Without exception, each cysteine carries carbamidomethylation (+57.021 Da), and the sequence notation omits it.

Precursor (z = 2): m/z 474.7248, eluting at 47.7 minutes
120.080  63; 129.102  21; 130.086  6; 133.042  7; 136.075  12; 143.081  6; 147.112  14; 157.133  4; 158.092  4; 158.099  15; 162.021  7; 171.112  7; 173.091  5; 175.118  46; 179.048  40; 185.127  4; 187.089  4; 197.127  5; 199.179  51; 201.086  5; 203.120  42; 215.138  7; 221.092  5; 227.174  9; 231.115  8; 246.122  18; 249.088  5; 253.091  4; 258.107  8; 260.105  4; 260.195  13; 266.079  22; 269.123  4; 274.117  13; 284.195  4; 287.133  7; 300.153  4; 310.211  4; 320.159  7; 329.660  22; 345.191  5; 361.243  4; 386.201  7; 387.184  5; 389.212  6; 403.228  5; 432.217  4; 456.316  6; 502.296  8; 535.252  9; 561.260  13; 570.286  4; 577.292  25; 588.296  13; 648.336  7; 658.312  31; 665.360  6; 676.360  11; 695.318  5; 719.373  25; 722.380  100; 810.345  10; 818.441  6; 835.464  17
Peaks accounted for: {"y1+": 179.048, "y2+": 266.079, "b2+": 171.112, "b3+": 300.153, "b6+": 570.286, "b7-H2O+": 665.360, "immonium C(cam)": 133.042}
Peptide: LGEAAQLSC
Confidence: 0.75
Precursor neutral mass: 947.435 Da

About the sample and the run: The sample under study is from Mus musculus. The study examines how pancreatic cancer-induced cachexia changes the active kinome of skeletal muscle. Mice received orthotopic pancreatic cancer cells or a sham surgery. Quadriceps muscle was collected when tumour-bearing mice showed cachexia and was profiled by kinase inhibitor bead enrichment and LC-MS/MS. Experimental condition: strain: C57BL/6J; material: quadriceps muscle; extract: multiplexed kinase inhibitor bead enrichment. Digestion of the proteins employed trypsin. MS2 spectra: HCD, acquired on Q Exactive HF.